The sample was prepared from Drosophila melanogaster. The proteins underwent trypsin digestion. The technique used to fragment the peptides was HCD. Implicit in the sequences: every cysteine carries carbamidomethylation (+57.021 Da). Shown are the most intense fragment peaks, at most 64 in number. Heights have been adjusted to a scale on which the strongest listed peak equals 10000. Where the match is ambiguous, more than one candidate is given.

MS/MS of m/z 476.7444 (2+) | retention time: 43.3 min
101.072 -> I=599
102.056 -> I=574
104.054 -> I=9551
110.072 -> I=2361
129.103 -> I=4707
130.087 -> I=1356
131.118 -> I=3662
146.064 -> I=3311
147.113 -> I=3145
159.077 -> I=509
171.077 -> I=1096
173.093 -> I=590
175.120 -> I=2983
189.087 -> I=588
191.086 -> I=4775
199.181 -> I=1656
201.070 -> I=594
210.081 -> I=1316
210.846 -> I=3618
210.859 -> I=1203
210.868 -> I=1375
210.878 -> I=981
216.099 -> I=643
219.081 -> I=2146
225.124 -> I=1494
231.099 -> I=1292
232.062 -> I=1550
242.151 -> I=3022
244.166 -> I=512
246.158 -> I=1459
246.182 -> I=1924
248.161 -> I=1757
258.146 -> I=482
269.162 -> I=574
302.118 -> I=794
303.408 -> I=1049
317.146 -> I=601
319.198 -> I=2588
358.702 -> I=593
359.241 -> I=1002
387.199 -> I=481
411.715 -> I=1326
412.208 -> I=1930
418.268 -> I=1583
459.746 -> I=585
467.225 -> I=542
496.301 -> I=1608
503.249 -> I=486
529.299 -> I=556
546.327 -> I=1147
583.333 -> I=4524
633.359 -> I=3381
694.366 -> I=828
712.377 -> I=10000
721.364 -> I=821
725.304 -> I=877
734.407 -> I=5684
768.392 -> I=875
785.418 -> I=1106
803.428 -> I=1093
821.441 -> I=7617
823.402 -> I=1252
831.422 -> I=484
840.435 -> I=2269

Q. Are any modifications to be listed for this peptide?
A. None.

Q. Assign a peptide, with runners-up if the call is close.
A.
1) MSTSQVATK 99%

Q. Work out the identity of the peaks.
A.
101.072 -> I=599 immonium Q
102.056 -> I=574 ?
104.054 -> I=9551 immonium M
110.072 -> I=2361 ?
129.103 -> I=4707 y1-18
130.087 -> I=1356 y1-17
131.118 -> I=3662 ?
146.064 -> I=3311 ?
147.113 -> I=3145 y1
159.077 -> I=509 ?
171.077 -> I=1096 ?
173.093 -> I=590 ?
175.120 -> I=2983 ?
189.087 -> I=588 ?
191.086 -> I=4775 a2
199.181 -> I=1656 ?
201.070 -> I=594 b2-18
210.081 -> I=1316 ?
210.846 -> I=3618 ?
210.859 -> I=1203 ?
210.868 -> I=1375 ?
210.878 -> I=981 ?
216.099 -> I=643 ?
219.081 -> I=2146 b2
225.124 -> I=1494 ?
231.099 -> I=1292 ?
232.062 -> I=1550 ?
242.151 -> I=3022 ?
244.166 -> I=512 ?
246.158 -> I=1459 ?
246.182 -> I=1924 ?
248.161 -> I=1757 y2
258.146 -> I=482 ?
269.162 -> I=574 ?
302.118 -> I=794 b3-18
303.408 -> I=1049 ?
317.146 -> I=601 internal-TSQ
319.198 -> I=2588 y3
358.702 -> I=593 y7-18(2+)
359.241 -> I=1002 ?
387.199 -> I=481 ?
411.715 -> I=1326 ?
412.208 -> I=1930 ?
418.268 -> I=1583 y4
459.746 -> I=585 ?
467.225 -> I=542 ?
496.301 -> I=1608 ?
503.249 -> I=486 ?
529.299 -> I=556 y5-17
546.327 -> I=1147 y5
583.333 -> I=4524 ?
633.359 -> I=3381 y6
694.366 -> I=828 ?
712.377 -> I=10000 ?
721.364 -> I=821 ?
725.304 -> I=877 ?
734.407 -> I=5684 y7
768.392 -> I=875 ?
785.418 -> I=1106 ?
803.428 -> I=1093 y8-18
821.441 -> I=7617 y8
823.402 -> I=1252 ?
831.422 -> I=484 ?
840.435 -> I=2269 ?
Apparently also in the isolation window: LQESHLAR, 2+, precursor 477.26. Ions: 175.12 y1 | 242.15 b2 | 246.16 y2 | 359.24 y3 | 496.30 y4 | 583.33 y5 | 712.38 y6 | 840.44 y7